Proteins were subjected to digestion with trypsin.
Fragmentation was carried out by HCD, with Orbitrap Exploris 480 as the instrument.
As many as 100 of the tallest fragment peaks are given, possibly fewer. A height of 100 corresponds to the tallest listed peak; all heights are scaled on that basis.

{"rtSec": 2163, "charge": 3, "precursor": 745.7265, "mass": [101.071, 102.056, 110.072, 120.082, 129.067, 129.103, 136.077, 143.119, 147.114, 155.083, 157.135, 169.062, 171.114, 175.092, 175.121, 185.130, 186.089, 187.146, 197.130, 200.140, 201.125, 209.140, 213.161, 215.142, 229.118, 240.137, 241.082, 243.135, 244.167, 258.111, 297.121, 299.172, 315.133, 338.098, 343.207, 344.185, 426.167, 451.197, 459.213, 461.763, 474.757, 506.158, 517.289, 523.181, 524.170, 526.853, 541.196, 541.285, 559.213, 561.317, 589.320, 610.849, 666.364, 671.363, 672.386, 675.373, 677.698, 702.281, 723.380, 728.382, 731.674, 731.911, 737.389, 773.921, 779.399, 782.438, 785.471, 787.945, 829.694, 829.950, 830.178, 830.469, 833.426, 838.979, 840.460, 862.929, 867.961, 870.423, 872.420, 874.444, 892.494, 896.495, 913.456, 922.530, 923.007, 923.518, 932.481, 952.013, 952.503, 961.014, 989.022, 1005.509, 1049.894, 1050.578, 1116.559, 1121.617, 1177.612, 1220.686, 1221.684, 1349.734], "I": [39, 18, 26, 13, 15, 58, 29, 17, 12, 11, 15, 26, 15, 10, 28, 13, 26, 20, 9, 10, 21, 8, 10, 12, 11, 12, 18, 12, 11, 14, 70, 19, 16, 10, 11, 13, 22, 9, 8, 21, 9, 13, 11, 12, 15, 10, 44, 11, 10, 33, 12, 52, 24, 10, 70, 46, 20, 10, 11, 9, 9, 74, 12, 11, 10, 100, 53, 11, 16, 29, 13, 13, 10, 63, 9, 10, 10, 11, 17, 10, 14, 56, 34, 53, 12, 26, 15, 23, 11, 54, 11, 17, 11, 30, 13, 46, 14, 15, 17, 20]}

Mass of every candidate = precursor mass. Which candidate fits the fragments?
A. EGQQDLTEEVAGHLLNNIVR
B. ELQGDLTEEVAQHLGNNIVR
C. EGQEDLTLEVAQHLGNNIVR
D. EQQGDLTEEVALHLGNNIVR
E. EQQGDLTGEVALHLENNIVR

Option C.

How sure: 0.90
Matched peaks: 101.071 = imm Q; 102.056 = a1; 110.072 = imm H; 143.119 = internal-VA-CO; 169.062 = b2-H2O; 171.114 = internal-VA; 175.121 = y1; 186.089 = internal-GQ; 187.146 = internal-LT-CO; 197.130 = internal-LT-H2O; 201.125 = internal-DL-CO; 213.161 = internal-IV; 215.142 = internal-LT; 229.118 = internal-DL; 243.135 = internal-LE; 258.111 = internal-QE; 297.121 = b3-H2O; 299.172 = internal-VAQ; 315.133 = b3; 344.185 = internal-TLE; 426.167 = b4-H2O; 459.213 = internal-EDLT; 461.763 = y8++; 517.289 = y9-NH3++; 541.196 = b5-H2O; 559.213 = b5; 561.317 = y10++; 610.849 = y11++; 666.364 = y12-H2O++; 672.386 = y6; 675.373 = y12++; 731.911 = y13++; 773.921 = y14-NH3++; 782.438 = y14++; 785.471 = y7; 830.469 = y15-NH3++; 838.979 = y15++; 896.495 = y16++; 922.530 = y8; 952.013 = y17-H2O++; 952.503 = y17-NH3++; 961.014 = y17++; 1050.578 = y9; 1121.617 = y10; 1220.686 = y11; 1221.684 = y11 isotope; 1349.734 = y12